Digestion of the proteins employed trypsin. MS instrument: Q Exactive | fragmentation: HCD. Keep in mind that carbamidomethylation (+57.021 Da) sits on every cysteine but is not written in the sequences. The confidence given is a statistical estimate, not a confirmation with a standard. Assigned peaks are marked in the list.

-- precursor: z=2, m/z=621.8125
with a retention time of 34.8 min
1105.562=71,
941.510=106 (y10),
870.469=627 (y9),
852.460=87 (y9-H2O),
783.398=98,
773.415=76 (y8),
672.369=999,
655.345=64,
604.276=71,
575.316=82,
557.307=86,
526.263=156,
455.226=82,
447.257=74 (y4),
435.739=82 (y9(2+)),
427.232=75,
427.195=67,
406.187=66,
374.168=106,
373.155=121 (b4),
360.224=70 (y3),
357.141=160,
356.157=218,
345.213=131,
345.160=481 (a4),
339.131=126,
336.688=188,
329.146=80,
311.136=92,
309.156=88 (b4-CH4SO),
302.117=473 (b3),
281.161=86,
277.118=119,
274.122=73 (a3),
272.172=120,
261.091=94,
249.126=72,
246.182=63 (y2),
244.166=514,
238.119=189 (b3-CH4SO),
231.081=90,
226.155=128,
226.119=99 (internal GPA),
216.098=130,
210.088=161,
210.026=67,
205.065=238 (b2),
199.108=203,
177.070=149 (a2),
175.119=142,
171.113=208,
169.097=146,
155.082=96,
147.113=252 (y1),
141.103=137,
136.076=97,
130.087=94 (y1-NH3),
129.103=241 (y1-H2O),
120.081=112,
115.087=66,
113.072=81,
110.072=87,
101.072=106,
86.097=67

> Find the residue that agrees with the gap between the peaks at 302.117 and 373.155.
The step is 71.038; alanine (A) has residue mass 71.037 and matches it.

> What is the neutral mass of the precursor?
The calculation (m/z − 1.00728) × 2 returns 1241.610 Da.

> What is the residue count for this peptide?
Number of residues: 13.

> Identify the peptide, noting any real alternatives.
M[+15.9949]GPAPAPGTSNVK (confidence 99%)

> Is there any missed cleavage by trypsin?
The peptide contains none.

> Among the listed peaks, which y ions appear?
y1, y2, y3, y4, y8, y9 and y10.

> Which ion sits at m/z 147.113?
The peak at m/z 147.113 is the ion y1, which here means the last residue (K), charge 1+.